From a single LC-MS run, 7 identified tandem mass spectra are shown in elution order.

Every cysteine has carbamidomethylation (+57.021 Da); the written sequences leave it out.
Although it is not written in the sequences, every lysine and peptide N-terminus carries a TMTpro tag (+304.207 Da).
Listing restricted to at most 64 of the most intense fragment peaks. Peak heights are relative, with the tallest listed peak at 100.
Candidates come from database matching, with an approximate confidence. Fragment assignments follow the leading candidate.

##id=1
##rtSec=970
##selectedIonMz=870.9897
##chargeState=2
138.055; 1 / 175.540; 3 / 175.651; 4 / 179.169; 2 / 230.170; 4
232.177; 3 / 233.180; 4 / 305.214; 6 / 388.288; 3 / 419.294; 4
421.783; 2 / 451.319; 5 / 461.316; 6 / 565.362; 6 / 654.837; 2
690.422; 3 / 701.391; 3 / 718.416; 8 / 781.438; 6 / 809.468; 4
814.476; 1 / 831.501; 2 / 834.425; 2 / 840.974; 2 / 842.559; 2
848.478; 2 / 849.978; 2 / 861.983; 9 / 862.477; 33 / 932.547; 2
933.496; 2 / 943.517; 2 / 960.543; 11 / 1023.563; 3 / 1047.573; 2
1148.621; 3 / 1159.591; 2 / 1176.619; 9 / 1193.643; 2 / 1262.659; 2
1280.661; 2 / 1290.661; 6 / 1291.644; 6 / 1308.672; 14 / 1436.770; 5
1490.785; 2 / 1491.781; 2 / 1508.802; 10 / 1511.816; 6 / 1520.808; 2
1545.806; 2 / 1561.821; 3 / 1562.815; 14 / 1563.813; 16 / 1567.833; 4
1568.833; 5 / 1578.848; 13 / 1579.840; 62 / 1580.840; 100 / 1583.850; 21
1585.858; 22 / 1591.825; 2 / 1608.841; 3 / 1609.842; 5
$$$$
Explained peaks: parent-17^2+ = 862.477; b5 = 960.543; b7 = 1176.619; parent-18^2+ = 861.983; b3 = 718.416; y4 = 781.438; b1 = 461.316; b8 = 1290.661; y2 = 565.362; tag ion = 305.214; y1 = 451.319; y6 = 1023.563; a7 = 1148.621; b3-17 = 701.391; a3 = 690.422; a5 = 932.547; b5-17 = 943.517; b4 = 831.501; y8 = 1280.661; y8-18 = 1262.659; b6 = 1047.573; b7-17 = 1159.591; b4-17 = 814.476
Interpretation: RQELESENK
P(correct): 99%
Measured neutral mass: 1739.965 Da
Residues whose order the peaks leave open: Q2-E3

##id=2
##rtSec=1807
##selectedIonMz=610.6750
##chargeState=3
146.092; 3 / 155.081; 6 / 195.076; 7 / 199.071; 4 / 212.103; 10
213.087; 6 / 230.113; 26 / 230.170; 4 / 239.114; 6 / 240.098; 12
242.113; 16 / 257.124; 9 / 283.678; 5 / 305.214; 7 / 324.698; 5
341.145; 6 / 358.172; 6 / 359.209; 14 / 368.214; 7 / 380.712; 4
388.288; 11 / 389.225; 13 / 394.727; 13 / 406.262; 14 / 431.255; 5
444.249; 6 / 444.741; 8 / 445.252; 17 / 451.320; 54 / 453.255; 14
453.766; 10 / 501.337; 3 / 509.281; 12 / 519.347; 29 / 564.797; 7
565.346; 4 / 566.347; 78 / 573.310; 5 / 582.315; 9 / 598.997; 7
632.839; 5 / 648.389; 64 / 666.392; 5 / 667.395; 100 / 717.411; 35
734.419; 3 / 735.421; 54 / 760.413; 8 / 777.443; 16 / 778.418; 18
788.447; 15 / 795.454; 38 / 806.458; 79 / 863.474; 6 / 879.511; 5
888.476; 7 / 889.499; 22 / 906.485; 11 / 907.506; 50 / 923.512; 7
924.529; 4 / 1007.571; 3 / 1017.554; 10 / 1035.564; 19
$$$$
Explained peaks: y3 = 667.395; b5 = 806.458; y2 = 566.347; b3 = 648.389; b4 = 735.421; y1 = 451.320; b6 = 907.506; y4 = 795.454; b4-18 = 717.411; b2 = 519.347; int. TQ = 230.113; b6-18 = 889.499; b7 = 1035.564; y4-18 = 777.443; b5-18 = 788.447; b1 = 406.262; y5-18^2+ = 453.255; y4-18^2+ = 389.225; y5-17 = 906.485; b7-18 = 1017.554; int. TQ-18 = 212.103; int. QQ = 257.124; y5 = 923.512; tag ion = 305.214; int. TQQ = 358.172; a6 = 879.511; y2^2+ = 283.678; a7 = 1007.571; b2-18 = 501.337
Interpretation: TIESATQQTDK
P(correct): 99%
Measured neutral mass: 1829.003 Da
Residues whose order the peaks leave open: none

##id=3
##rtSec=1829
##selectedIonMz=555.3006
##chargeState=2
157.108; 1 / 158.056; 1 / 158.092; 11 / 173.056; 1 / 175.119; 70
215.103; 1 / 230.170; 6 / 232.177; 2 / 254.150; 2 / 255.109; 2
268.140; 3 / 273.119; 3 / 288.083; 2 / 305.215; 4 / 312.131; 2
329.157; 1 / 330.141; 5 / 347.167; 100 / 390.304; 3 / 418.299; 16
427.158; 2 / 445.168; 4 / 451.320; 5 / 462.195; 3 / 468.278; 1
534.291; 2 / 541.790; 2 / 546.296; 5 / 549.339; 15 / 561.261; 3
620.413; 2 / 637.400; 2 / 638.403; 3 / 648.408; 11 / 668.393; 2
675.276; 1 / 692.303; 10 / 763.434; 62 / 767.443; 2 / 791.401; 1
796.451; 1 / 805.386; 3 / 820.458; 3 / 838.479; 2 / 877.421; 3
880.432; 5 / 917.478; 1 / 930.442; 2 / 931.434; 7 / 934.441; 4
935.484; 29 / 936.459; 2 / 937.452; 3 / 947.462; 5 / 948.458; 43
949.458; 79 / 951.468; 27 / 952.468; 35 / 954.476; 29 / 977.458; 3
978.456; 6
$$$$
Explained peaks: y3 = 347.167; y1 = 175.119; b4 = 763.434; b6 = 935.484; b1 = 418.299; b2 = 549.339; y1-17 = 158.092; b3 = 648.408; y6 = 692.303; parent-18^2+ = 546.296; y3-17 = 330.141; y4-17 = 445.168; tag ion = 305.215; y2-17 = 273.119; a1 = 390.304; b5 = 820.458; y5 = 561.261; y4 = 462.195; a3 = 620.413; int. DGD = 288.083; y3-18 = 329.157; int. DG = 173.056; b6-18 = 917.478; int. VD = 215.103; y1-18 = 157.108; y6-17 = 675.276
Interpretation: LMVDGDR
P(correct): 99%
Measured neutral mass: 1108.587 Da
Residues whose order the peaks leave open: none

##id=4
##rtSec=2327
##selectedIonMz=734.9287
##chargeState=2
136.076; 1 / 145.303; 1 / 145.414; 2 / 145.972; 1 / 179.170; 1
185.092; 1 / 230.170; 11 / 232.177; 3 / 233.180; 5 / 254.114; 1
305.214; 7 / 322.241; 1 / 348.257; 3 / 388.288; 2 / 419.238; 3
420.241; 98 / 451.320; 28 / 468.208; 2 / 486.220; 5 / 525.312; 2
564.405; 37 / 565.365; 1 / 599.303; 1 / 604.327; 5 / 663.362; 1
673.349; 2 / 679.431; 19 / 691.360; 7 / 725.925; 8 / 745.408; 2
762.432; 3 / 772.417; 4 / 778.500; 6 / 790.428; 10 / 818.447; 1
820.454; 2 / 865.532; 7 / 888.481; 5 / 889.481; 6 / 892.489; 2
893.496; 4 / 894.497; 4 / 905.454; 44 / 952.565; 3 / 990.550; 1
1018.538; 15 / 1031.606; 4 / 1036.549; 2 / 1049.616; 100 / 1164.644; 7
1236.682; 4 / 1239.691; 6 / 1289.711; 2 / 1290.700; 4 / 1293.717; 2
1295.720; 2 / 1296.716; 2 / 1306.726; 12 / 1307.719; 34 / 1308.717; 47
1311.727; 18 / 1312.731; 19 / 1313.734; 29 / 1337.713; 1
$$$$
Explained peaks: y7 = 1049.616; b1 = 420.241; b6 = 905.454; y2 = 564.405; y1 = 451.320; y3 = 679.431; b7 = 1018.538; b5 = 790.428; parent-18^2+ = 725.925; y5 = 865.532; tag ion = 305.214; b4 = 691.360; y4 = 778.500; int. PSSVD = 486.220; b3 = 604.327; y7-18 = 1031.606; b5-18 = 772.417; y6 = 952.565; a5 = 762.432; b4-18 = 673.349; y7^2+ = 525.312; a7 = 990.550; a4 = 663.362; int. PSSVDI = 599.303; int. PS = 185.092
Interpretation: DPSSVDIK
P(correct): 99%
Measured neutral mass: 1467.843 Da
Residues whose order the peaks leave open: none

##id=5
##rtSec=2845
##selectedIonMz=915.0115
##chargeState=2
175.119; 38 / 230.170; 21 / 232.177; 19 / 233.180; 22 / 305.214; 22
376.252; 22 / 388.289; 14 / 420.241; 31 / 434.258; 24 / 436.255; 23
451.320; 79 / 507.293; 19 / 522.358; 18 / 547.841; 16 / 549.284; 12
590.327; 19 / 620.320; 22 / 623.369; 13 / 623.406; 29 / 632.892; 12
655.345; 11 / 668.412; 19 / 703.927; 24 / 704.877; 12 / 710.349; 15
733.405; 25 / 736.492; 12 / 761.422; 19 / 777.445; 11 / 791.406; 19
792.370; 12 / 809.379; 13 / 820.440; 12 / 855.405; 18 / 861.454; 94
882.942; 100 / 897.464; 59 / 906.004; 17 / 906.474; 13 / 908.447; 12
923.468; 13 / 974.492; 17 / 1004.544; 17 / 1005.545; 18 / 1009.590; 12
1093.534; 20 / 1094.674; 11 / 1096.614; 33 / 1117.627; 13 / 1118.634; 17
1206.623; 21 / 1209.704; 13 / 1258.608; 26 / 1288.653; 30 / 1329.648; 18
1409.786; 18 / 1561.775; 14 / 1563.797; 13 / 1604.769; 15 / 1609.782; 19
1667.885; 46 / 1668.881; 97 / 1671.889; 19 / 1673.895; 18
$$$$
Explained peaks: y1 = 451.320; y8 = 1096.614; b1 = 420.241; y3 = 623.406; b4 = 733.405; tag ion = 305.214; b3 = 620.320; b9 = 1206.623; b8 = 1093.534; y2 = 522.358; y11 = 1409.786; parent-18^2+ = 906.004; y9 = 1209.704; y7 = 1009.590; b5 = 820.440; y4 = 736.492; b2 = 549.284
Interpretation: DEALSGSELTAK
P(correct): 99%
Measured neutral mass: 1828.008 Da
Residues whose order the peaks leave open: G6-E8

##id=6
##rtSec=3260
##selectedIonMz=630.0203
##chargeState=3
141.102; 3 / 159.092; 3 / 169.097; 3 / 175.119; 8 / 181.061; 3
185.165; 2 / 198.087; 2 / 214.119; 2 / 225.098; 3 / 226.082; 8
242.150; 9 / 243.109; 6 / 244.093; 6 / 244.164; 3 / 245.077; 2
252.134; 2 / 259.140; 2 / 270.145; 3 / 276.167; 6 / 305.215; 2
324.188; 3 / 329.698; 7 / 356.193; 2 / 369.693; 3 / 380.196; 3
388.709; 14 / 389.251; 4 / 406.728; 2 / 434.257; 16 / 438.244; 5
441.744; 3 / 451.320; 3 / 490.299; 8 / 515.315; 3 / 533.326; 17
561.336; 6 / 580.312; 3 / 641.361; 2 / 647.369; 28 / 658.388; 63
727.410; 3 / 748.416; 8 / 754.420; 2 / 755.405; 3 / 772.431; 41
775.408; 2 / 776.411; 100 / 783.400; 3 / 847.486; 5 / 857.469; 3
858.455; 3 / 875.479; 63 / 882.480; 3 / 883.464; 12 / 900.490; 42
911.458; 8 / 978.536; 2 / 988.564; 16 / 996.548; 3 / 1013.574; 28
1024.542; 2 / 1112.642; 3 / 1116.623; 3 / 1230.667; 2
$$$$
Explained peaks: b4 = 776.411; y6 = 658.388; b5 = 875.479; y8 = 900.490; y7 = 772.431; y9 = 1013.574; b3 = 647.369; b2 = 533.326; b1 = 434.257; b6 = 988.564; y8-17 = 883.464; int. IQ = 242.150; y1 = 175.119; a4 = 748.416; y4 = 490.299; int. NE-18 = 226.082; y6^2+ = 329.698; int. QN = 243.109; int. NE = 244.093; y5 = 561.336; y2 = 276.167; a5 = 847.486; y3 = 389.251; y7-17 = 755.405; b5-17 = 858.455; b7 = 1116.623; b2-18 = 515.315; int. PAT = 270.145; y9-17 = 996.548; y8-18 = 882.480; int. PA-28 = 141.102; y8-18^2+ = 441.744; int. PA = 169.097; b5-18 = 857.469; y10 = 1112.642; y6-17 = 641.361; b8 = 1230.667; int. IQN = 356.193; int. PAT-18 = 252.134; int. VN = 214.119; y7-18 = 754.420; y2-17 = 259.140; tag ion = 305.215
Interpretation: EVNEVIQNPATITR
P(correct): 99%
Measured neutral mass: 1887.039 Da
Residues whose order the peaks leave open: none

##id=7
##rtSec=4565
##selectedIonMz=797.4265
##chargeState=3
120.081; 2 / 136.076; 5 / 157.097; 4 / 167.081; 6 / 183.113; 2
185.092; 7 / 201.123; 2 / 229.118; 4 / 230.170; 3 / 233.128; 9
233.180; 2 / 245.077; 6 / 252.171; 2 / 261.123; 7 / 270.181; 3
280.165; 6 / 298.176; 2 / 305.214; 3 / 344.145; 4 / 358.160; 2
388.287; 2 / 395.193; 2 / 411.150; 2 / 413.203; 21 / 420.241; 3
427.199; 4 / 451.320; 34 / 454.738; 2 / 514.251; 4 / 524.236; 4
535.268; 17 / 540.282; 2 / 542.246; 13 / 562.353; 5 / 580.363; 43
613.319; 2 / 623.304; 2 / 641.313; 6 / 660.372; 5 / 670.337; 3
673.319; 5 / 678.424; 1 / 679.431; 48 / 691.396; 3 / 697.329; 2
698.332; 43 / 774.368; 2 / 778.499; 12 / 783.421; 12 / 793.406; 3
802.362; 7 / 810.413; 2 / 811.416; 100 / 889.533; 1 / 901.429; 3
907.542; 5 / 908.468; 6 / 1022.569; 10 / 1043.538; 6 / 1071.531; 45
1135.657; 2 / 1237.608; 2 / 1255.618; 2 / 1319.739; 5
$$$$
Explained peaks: b4 = 811.416; y3 = 679.431; b6 = 1071.531; b3 = 698.332; y2 = 580.363; y1 = 451.320; int. PSID = 413.203; b2 = 535.268; int. PSIDE = 542.246; a4 = 783.421; y4 = 778.499; y6 = 1022.569; int. PY-28 = 233.128; int. PS = 185.092; int. PY = 261.123; int. PSI-18 = 280.165; int. PSIDEV = 641.313; a6 = 1043.538; b5 = 908.468; int. PS-18 = 167.081; int. DE = 245.077; immonium Y = 136.076; y9^2+ = 660.372; int. PYPSID = 673.319; y5 = 907.542; y9 = 1319.739; y2-18 = 562.353; int. ID = 229.118; int. PS-28 = 157.097; int. DEV = 344.145; a3 = 670.337; b1 = 420.241; tag ion = 305.214; b4-18 = 793.406; int. SI = 201.123; int. IDE = 358.160; int. PSI = 298.176; y7 = 1135.657; b8-18 = 1237.608; b8 = 1255.618; int. SI-18 = 183.113; y5-18 = 889.533
Interpretation: DDYIPYPSIDEVVEK
P(correct): 99%
Measured neutral mass: 2389.258 Da
Residues whose order the peaks leave open: P7-S8

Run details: The sample analysed here came from Mus musculus. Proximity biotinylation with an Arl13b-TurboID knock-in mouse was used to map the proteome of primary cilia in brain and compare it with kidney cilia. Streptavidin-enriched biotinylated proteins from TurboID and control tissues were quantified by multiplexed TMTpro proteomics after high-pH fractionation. Experimental condition: extract: streptavidin-enriched biotinylated proteins; fraction: fraction 4. Proteolysis was carried out with trypsin. Dissociation method: HCD.